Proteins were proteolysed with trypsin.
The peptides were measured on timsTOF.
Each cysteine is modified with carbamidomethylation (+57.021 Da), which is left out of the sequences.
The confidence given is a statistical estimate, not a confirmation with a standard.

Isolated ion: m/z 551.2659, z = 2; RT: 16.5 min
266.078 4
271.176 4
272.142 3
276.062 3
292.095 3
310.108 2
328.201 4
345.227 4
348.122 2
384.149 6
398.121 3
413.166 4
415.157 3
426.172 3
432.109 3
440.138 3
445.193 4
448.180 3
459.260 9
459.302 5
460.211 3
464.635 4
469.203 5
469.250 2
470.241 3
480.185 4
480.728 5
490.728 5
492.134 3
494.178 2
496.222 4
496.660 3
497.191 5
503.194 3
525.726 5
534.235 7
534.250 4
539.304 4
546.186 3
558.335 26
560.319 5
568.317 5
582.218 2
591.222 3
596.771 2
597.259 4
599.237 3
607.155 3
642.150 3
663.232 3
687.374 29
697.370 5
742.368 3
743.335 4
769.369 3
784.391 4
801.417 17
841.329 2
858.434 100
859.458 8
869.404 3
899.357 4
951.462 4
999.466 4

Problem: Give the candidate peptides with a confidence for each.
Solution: DQGNEVNIGR
Probability: 99%

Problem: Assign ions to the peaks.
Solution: 328.201 y3-NH3, 345.227 y3, 398.121 b4-NH3, 415.157 b4, 459.260 y4, 558.335 y5, 687.374 y6, 784.391 y7-NH3, 801.417 y7, 858.434 y8